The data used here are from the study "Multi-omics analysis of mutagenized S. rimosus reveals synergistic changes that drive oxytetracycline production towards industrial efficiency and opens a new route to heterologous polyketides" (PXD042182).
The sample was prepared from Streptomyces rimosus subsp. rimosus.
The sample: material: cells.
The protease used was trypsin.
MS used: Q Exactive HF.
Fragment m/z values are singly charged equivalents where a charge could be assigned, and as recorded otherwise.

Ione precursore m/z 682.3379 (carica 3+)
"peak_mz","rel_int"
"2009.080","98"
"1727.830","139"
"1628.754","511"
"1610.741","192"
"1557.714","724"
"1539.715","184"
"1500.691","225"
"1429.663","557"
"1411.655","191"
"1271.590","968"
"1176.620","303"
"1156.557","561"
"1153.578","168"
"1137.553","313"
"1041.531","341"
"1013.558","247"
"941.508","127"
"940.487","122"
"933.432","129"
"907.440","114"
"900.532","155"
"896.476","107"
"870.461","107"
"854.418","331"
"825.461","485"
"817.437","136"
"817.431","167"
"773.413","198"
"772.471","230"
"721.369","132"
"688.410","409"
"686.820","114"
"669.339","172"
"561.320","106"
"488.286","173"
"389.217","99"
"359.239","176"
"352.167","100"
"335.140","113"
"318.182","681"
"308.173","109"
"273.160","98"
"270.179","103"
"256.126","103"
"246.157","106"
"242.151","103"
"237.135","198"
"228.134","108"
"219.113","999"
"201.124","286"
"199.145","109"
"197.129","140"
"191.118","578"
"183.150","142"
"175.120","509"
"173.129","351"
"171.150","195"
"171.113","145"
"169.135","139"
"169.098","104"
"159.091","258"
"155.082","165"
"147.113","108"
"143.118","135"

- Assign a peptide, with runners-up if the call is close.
  #1 AFVVAGAGTN(deam)DTDHSLELAR: 99%

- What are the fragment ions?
  175.120: y(1)
246.157: y(2)
359.239: y(3)
688.410: y(6)
825.461: y(7)
940.487: y(8)
1041.531: y(9)
1156.557: y(10)
1271.590: y(11)
686.820: y(12)++
1429.663: y(13)
1500.691: y(14)
1628.754: y(16)
1727.830: y(17)
219.113: b(2)
318.182: b(3)
488.286: b(5)
1557.714: b(16)
1411.655: y(13)-H2O
1610.741: y(16)-H2O
1539.715: b(16)-H2O
191.118: a(2)
143.118: VA-CO internal
171.113: VA internal
171.150: VV-CO internal
173.129: SL-CO internal
199.145: VV internal
201.124: SL internal
228.134: VAG internal

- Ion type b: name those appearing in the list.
  b2, b3, b5 and b16.

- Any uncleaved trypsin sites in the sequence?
  Zero missed sites.